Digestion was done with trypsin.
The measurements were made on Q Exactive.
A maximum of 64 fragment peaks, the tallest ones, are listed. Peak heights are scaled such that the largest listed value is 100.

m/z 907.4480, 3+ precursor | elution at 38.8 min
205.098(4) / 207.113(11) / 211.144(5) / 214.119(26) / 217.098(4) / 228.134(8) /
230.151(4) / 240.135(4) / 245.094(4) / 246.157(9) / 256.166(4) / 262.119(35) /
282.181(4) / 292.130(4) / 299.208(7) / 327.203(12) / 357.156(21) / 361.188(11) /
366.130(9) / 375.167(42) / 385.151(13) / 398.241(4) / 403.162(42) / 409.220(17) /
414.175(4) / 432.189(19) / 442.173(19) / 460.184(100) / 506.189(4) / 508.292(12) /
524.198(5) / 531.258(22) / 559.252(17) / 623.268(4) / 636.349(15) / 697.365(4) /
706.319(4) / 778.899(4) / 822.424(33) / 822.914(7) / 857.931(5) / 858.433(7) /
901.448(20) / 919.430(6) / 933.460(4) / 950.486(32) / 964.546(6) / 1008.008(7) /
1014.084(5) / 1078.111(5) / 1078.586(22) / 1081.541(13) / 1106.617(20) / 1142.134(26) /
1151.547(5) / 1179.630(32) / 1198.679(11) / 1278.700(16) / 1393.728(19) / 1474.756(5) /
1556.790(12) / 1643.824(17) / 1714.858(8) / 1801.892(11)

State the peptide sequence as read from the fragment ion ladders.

Neutral precursor mass: 2719.322 Da, from m/z 907.4480 at charge 3+.

y ions, from the C-terminus, starting at water plus a proton (19.018):
y2 246.157: +227.139 = a mass that would fit A + R, or L/I + N, or Q + V
y3 409.220: +163.063 = Y
y4 508.292: +99.072 = V
y5 636.349: +128.057 = Q
y6 822.424: +186.075 = W
y7 950.486: +128.062 = Q
y8 1078.586: +128.100 = K
y9 1179.630: +101.044 = T
y10 1278.700: +99.070 = V
y11 1393.728: +115.028 = D
y12 1556.790: +163.062 = Y
y13 1643.824: +87.034 = S
y14 1714.858: +71.034 = A
y15 1801.892: +87.034 = S
Last y ion to whole peptide (MH+): 918.44 = an open gap

The b ladder begins at 1.007 (a proton) and is read from the N-terminus:
b? 403.162: +402.155 = an open gap
b? 460.184: +57.022 = G
b? 559.252: +99.068 = V
b? 706.319: +147.067 = F
b? 919.430: +213.111 = a mass that would fit G + R, or N + V

These steps get as far as (402.155 Da)GVF(213.111 Da)SASYDVTKQWQVY(227.139 Da), leaving the gaps open.

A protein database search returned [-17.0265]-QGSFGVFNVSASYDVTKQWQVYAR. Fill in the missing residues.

- [-17.0265]-QGSF: calculated 402.154, observed 402.155
- NV: calculated 213.111, observed 213.111
- AR: calculated 227.138, observed 227.139
The whole peptide comes to 2719.303 Da, against 2719.322 measured.

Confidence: very high, 99%
Peak labels: 205.10: internal-FG; 214.12: internal-NV; 228.13: internal-QV; 230.15: internal-TK; 246.16: y2; 262.12: internal-FN; 292.13: internal-GSF; 361.19: internal-VFN; 366.13: internal-SYD; 375.17: a4; 385.15: b4-18; 403.16: b4; 409.22: y3; 432.19: a5; 442.17: b5-18; 460.18: b5; 508.29: y4; 531.26: a6; 559.25: b6; 636.35: y5; 697.37: y11^2; 706.32: b7; 778.90: y12^2; 822.42: y6; 857.93: y14^2; 858.43: y14^2 isotope; 901.45: y15^2; 919.43: b9; 933.46: y7-17; 950.49: y7; 1008.01: y17^2; 1078.59: y8; 1081.54: y18^2; 1179.63: y9; 1278.70: y10; 1393.73: y11; 1556.79: y12; 1643.82: y13; 1714.86: y14; 1801.89: y15